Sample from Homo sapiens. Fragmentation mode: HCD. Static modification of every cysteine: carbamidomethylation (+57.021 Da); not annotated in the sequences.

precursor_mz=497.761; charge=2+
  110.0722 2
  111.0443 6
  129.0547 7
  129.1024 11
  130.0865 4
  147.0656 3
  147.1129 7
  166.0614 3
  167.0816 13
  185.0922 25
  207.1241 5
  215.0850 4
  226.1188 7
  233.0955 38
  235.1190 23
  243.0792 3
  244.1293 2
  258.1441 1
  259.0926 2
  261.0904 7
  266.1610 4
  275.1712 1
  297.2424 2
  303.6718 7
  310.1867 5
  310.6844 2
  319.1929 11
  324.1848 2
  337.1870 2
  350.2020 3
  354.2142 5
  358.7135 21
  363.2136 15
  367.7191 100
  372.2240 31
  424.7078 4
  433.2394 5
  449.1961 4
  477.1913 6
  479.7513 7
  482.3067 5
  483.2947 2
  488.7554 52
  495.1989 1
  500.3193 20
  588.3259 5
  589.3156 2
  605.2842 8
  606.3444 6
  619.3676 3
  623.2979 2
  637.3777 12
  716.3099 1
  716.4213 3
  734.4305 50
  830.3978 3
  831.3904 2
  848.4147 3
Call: EMPHKPQK
Assignment confidence: 0.99
Modified residues: none
Molecular formula: C43H71N13O12S
Share of listed intensity explained: 77%
Observed mass: 993.507 Da
Fragment ions:
m/z 110.0722: imm H
m/z 129.1024: y1-H2O
m/z 130.0865: y1-NH3
m/z 147.1129: y1
m/z 207.1241: int. PH-CO
m/z 226.1188: int. PQ
m/z 233.0955: a2
m/z 235.1190: int. PH
m/z 243.0792: b2-H2O
m/z 258.1441: y2-NH3
m/z 261.0904: b2
m/z 266.1610: int. HK
m/z 275.1712: y2
m/z 319.1929: y5++
m/z 354.2142: y3-H2O
m/z 363.2136: int. PHK
m/z 367.7191: y6++
m/z 372.2240: y3
m/z 424.7078: b7++
m/z 433.2394: y7++
m/z 477.1913: b4-H2O
m/z 482.3067: y4-H2O
m/z 483.2947: y4-NH3
m/z 488.7554: p-H2O++
m/z 495.1989: b4
m/z 500.3193: y4
m/z 588.3259: int. PHKPQ
m/z 605.2842: b5-H2O
m/z 623.2979: b5
m/z 637.3777: y5
m/z 734.4305: y6
m/z 830.3978: b7-H2O
m/z 848.4147: b7